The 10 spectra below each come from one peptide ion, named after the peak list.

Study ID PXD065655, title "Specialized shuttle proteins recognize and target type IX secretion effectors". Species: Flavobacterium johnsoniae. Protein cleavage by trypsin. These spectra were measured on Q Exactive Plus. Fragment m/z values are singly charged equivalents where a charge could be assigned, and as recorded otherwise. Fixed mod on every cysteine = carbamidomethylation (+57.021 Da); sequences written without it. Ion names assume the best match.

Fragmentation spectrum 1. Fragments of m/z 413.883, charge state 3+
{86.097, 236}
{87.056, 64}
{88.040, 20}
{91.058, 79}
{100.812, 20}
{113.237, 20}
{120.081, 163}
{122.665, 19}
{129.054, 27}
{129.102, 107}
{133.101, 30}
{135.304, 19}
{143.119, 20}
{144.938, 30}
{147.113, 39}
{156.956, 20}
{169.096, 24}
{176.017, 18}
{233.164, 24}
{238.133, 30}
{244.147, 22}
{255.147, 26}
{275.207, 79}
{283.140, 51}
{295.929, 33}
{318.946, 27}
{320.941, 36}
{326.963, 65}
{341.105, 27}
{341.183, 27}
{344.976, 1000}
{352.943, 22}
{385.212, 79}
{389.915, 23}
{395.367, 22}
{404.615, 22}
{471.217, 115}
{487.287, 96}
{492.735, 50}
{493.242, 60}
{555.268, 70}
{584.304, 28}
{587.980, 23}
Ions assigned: 147.113 y1+ +K | 275.207 y2+ +K | 487.287 y4+ +PD | 244.147 y4++ | 385.212 y7++ +PAN | 471.217 b4+ | 129.102 y1-H2O+ | 584.304 y5-NH3+ | 555.268 y10-NH3++ | 283.140 int(PAN) | 341.183 int(PDK) | 86.097 L/I immonium | 87.056 N immonium | 88.040 D immonium
Peptide: IQNDPANPDKK [90%]
Monoisotopic mass: 1238.6255 Da; Explained intensity: 34%; Bond coverage: 4 of 10; Order not fixed by the main ion series: I1-D4, P5-N7, P8-D9

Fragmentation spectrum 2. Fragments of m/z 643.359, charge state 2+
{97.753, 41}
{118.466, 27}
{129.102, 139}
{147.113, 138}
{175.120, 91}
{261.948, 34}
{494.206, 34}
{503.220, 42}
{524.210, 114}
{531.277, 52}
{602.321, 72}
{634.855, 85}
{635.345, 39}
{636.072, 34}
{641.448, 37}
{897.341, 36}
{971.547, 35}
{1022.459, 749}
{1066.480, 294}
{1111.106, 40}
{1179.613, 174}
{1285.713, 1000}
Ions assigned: 147.113 y1+ +K | 531.277 y5+ | 602.321 y6+ +A | 971.547 y9+ +IQK | 129.102 y1-H2O+ | 634.855 prec-NH3++ | 1285.713 prec+
Peptide: KGEIQKAPASEK [90%]
Monoisotopic mass: 1284.7038 Da; Explained intensity: 46%; Bond coverage: 4 of 11; Order not fixed by the main ion series: K1-E3, I4-K6, P8-E11

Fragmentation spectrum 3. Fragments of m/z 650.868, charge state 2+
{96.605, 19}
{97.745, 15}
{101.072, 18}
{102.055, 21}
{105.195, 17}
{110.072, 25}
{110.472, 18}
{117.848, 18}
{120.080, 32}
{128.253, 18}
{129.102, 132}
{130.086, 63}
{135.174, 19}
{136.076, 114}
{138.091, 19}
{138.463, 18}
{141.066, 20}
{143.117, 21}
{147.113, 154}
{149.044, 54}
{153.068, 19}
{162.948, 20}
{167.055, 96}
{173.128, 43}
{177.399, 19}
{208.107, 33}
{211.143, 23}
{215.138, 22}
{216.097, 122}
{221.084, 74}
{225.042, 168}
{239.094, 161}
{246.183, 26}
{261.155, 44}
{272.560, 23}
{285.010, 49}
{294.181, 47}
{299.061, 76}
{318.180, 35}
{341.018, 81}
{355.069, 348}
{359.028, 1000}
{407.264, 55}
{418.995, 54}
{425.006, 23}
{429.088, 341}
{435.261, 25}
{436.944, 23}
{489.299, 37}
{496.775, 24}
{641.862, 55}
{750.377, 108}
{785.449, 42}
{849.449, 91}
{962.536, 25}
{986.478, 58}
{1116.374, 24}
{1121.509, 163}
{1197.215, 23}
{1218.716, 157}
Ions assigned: 147.113 y1+ +K | 489.299 y4+ +TLQ | 750.377 y6+ +NM(ox) | 849.449 y7+ +V | 962.536 y8+ +L | 129.102 y1-H2O+ | 130.086 y1-NH3+ | 785.449 y7-CH4SO+ | 208.107 b2-H2O+ | 435.261 b4-NH3+ | 101.072 a1+ | 641.862 prec-H2O++
Peptide: QPLLVNM(ox)TLQK [90%]
Monoisotopic mass: 1299.7221 Da; Explained intensity: 17%; Bond coverage: 5 of 10; Order not fixed by the main ion series: Q1-L3, N6-M7, T8-Q10

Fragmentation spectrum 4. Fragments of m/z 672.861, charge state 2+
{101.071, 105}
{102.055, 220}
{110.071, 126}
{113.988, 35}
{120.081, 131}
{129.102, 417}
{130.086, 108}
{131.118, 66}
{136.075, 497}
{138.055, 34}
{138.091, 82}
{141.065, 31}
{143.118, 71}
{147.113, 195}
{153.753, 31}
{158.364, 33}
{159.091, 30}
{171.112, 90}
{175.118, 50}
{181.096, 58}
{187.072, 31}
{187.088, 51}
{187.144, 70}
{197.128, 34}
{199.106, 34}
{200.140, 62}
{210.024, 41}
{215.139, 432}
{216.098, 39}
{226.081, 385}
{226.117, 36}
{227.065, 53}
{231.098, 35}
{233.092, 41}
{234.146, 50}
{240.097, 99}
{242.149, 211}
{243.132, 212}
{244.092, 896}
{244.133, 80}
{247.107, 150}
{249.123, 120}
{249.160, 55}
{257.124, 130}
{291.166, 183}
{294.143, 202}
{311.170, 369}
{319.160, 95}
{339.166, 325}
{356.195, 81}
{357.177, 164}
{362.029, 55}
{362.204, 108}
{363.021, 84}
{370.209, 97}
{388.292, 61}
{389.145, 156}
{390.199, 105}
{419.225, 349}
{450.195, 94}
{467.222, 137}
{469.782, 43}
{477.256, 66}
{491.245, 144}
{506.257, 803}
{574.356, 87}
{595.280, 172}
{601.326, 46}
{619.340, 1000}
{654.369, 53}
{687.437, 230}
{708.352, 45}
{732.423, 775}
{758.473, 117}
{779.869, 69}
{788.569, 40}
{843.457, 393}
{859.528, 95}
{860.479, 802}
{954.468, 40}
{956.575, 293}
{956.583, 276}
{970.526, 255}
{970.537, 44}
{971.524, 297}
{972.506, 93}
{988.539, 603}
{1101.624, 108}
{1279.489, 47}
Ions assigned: 147.113 y1+ +K | 234.146 y2+ +S | 291.166 y3+ +G | 362.204 y4+ +A | 419.225 y5+ +G | 506.257 y6+ +S | 619.340 y7+ +I | 732.423 y8+ +I | 860.479 y9+ +Q | 988.539 y10+ +Q | 1101.624 y11+ +I | 244.092 b2+ +EN | 357.177 b3+ +I | 129.102 y1-H2O+ | 130.086 y1-NH3+ | 601.326 y7-H2O+ | 843.457 y9-NH3+ | 970.526 y10-H2O+ | 971.524 y10-NH3+ | 226.081 b2-H2O+ | 227.065 b2-NH3+ | 339.166 b3-H2O+ | 467.222 b4-H2O+ | 595.280 b5-H2O+ | 102.055 a1+ | 216.098 a2+ | 242.149 int(IQ) | 257.124 int(QQ) | 356.195 int(NIQ) | 370.209 int(IQQ) | 101.071 Q immonium
Peptide: ENIQQIISGAGSK [99%]
Monoisotopic mass: 1343.7045 Da; Explained intensity: 62%; Bond coverage: 11 of 12; Order not fixed by the main ion series: E1-N2

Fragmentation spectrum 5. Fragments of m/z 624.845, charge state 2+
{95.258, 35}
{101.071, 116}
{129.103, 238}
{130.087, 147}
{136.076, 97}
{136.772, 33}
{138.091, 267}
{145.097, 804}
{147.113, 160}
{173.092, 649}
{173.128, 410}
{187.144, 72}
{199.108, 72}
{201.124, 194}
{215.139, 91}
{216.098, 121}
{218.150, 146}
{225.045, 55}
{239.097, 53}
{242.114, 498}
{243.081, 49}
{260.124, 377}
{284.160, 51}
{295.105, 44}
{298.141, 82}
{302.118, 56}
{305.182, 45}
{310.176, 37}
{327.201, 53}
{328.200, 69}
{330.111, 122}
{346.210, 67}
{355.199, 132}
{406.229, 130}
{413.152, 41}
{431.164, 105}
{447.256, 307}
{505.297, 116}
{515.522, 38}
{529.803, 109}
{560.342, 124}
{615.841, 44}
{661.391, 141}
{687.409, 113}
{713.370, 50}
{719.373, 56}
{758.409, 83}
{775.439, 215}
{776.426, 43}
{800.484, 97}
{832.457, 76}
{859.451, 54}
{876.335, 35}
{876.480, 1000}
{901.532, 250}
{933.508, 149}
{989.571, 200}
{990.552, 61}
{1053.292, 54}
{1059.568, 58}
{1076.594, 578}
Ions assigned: 147.113 y1+ +K | 218.150 y2+ +A | 346.210 y3+ +Q | 447.256 y4+ +T | 560.342 y5+ +L | 661.391 y6+ +T | 775.439 y7+ +N | 876.480 y8+ +T | 989.571 y9+ +I | 1076.594 y10+ +S | 173.092 b2+ +TA | 260.124 b3+ +S | 129.103 y1-H2O+ | 130.087 y1-NH3+ | 201.124 y2-NH3+ | 328.200 y3-H2O+ | 758.409 y7-NH3+ | 859.451 y8-NH3+ | 1059.568 y10-NH3+ | 529.803 y10-H2O++ | 242.114 b3-H2O+ | 355.199 b4-H2O+ | 145.097 a2+ | 615.841 prec-H2O++ | 187.144 int(IT-CO) | 215.139 int(IT) | 216.098 int(TN) | 101.071 Q immonium
Peptide: TASITNTLTQAK [99%]
Monoisotopic mass: 1247.6721 Da; Explained intensity: 70%; Bond coverage: 10 of 11; Order not fixed by the main ion series: T1-A2

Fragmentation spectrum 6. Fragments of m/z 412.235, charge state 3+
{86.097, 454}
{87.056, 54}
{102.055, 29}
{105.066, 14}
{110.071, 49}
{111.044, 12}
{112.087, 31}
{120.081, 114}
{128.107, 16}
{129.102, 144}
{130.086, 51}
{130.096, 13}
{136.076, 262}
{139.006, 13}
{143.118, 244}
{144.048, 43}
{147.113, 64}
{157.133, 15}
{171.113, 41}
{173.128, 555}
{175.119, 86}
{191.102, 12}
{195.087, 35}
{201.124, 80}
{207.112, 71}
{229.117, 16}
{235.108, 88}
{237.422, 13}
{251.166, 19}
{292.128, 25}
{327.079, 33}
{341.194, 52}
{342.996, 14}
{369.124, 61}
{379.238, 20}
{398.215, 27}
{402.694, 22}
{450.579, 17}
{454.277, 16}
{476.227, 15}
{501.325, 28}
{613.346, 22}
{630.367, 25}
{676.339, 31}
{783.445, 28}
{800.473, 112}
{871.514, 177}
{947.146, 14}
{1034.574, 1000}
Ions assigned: 175.119 y1+ +R | 501.325 y4+ +IGR | 251.166 y4++ | 630.367 y5+ +E | 800.473 y7+ +GI | 871.514 y8+ +A | 1034.574 y9+ +Y | 201.124 b2+ +SI | 613.346 y5-NH3+ | 783.445 y7-NH3+ | 173.128 a2+ | 143.118 int(GI-CO) | 171.113 int(GI) | 207.112 int(YA-CO) | 235.108 int(YA) | 292.128 int(YAG) | 86.097 L/I immonium | 102.055 E immonium | 112.087 R-NH3 immonium | 136.076 Y immonium
Peptide: SIYAGIEIGRR [99%]
Monoisotopic mass: 1233.6830 Da; Explained intensity: 77%; Bond coverage: 6 of 10; Order not fixed by the main ion series: S1-I2, G5-I6, I8-R10

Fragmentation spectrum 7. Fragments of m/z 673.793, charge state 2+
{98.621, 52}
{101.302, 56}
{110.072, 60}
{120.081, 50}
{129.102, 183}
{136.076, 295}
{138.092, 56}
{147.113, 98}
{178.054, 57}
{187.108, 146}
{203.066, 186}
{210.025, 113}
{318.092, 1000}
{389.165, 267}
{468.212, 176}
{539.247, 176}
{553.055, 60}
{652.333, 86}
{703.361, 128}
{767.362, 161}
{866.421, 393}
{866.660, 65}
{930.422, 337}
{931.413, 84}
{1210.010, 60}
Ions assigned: 147.113 y1+ +K | 468.212 y4+ +SM(ox)S | 539.247 y5+ +A | 652.333 y6+ +L | 767.362 y7+ +D | 930.422 y8+ +Y | 203.066 b2+ +SD | 318.092 b3+ +D | 129.102 y1-H2O+ | 703.361 y7-CH4SO+ | 866.421 y8-CH4SO+ | 136.076 Y immonium
Peptide: SDDVYDLASM(ox)SK [99%]
Monoisotopic mass: 1345.5708 Da; Explained intensity: 74%; Bond coverage: 8 of 11; Order not fixed by the main ion series: S1-D2, S9-S11

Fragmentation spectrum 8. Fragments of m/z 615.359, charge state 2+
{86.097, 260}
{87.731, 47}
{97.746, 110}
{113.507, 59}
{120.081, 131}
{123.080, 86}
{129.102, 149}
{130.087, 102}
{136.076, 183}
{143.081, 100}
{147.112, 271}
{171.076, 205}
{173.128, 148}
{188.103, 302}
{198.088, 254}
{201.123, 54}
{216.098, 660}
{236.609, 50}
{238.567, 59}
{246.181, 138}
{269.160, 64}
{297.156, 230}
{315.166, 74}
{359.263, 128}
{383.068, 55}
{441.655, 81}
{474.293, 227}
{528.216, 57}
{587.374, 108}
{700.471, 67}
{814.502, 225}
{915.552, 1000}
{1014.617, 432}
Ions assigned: 147.112 y1+ +K | 246.181 y2+ +V | 359.263 y3+ +L | 474.293 y4+ +D | 587.374 y5+ +L | 814.502 y7+ +NL | 915.552 y8+ +T | 1014.617 y9+ +V | 216.098 b2+ +NT | 315.166 b3+ +V | 129.102 y1-H2O+ | 130.087 y1-NH3+ | 198.088 b2-H2O+ | 297.156 b3-H2O+ | 188.103 a2+ | 173.128 int(TV-CO) | 201.123 int(TV) | 86.097 L/I immonium
Peptide: NTVTNLLDLVK [99%]
Monoisotopic mass: 1228.7027 Da; Explained intensity: 78%; Bond coverage: 8 of 10; Order not fixed by the main ion series: N1-T2, N5-L6

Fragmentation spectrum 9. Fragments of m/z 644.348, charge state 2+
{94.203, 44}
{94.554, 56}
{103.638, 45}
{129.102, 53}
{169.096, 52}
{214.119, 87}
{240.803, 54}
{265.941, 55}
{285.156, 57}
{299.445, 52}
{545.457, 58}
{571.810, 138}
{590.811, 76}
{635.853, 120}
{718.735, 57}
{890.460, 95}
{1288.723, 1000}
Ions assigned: 890.460 y7+ | 214.119 b3+ +AAA | 285.156 b4+ +A | 129.102 y1-H2O+
Peptide: AAAAIEEDNKKK [90%]
Monoisotopic mass: 1286.6830 Da; Explained intensity: 14%; Bond coverage: 3 of 11; Order not fixed by the main ion series: E6-K12

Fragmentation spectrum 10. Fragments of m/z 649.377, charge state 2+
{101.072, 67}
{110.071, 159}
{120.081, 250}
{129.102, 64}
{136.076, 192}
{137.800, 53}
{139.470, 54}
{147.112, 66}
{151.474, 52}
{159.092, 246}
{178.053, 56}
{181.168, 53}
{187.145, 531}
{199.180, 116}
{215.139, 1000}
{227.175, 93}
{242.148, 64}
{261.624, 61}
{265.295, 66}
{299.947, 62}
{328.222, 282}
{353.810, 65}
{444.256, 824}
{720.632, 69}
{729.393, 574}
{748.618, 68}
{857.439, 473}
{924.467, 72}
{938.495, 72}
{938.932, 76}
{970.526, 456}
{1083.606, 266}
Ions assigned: 444.256 y4+ | 729.393 y7+ +GLD | 857.439 y8+ +Q | 970.526 y9+ +L | 1083.606 y10+ +I | 215.139 b2+ +TI | 328.222 b3+ +I | 187.145 a2+ | 199.180 int(II-CO) | 227.175 int(II) | 242.148 int(LQ) | 101.072 Q immonium
Peptide: TIILQGLDPATR [90%]
Monoisotopic mass: 1296.7402 Da; Explained intensity: 72%; Bond coverage: 5 of 11; Order not fixed by the main ion series: T1-I2, G6-D8, P9-R12